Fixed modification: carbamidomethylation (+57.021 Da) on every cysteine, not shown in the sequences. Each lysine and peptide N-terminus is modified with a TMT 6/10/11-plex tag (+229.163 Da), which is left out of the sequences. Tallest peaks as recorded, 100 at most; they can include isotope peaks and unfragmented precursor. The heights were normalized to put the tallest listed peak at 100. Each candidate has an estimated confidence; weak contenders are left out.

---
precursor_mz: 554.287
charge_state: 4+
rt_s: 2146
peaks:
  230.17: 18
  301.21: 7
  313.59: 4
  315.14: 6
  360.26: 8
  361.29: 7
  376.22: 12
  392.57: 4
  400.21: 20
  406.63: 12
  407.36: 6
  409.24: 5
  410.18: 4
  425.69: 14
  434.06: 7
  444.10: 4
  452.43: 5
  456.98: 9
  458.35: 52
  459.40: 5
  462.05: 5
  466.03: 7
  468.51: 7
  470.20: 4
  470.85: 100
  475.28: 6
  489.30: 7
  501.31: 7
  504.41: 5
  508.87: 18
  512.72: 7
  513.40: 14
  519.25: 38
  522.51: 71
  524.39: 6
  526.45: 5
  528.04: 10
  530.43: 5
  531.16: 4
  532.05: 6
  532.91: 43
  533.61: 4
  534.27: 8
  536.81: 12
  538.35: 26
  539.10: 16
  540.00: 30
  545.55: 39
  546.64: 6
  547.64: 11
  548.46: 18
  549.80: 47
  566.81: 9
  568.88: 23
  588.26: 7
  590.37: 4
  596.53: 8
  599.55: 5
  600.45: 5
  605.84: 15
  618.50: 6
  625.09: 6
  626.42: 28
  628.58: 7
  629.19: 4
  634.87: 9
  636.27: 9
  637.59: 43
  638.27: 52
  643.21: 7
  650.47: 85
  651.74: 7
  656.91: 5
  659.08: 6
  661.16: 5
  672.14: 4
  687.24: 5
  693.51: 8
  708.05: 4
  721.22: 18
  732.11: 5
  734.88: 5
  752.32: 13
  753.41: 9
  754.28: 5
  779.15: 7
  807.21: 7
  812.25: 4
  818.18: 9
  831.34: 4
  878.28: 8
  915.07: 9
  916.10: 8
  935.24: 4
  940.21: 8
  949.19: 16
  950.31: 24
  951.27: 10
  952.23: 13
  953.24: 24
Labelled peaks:
400.21  y3 +PQR
721.22  y6 +PSH
818.18  y7 +P
458.35  y8^2 +P
540.00  y9^2 +Y
637.59  y11^2 +PV
425.69  y11^3
489.30  b2 +MQ
626.42  b3 +H
812.25  b4 +W
406.63  b4^2
470.85  b5^2 +Q
568.88  b7^2 +PV
650.47  b8^2 +Y
605.84  b13^3
519.25  b6^2 or y4-18
549.80  precursor-18^4
Proposed peptides:
1) MQHWQPVYPPPSHPQR, near certain
PTMs: only the fixed ones; Molecular formula: C99[13C]4H149N28[15N]O24S; Intensity explained: 39%; Backbone bonds with an ion: 9 of 15; Protein's organism: Mus musculus; Observed mass: 2213.119 Da

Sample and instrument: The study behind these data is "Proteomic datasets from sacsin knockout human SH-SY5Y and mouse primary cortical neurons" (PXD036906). Source species: Mus musculus. The proteins had been digested by trypsin. How were the ions fragmented? By CID. The fragment scans are low resolution (about ±0.5 m/z).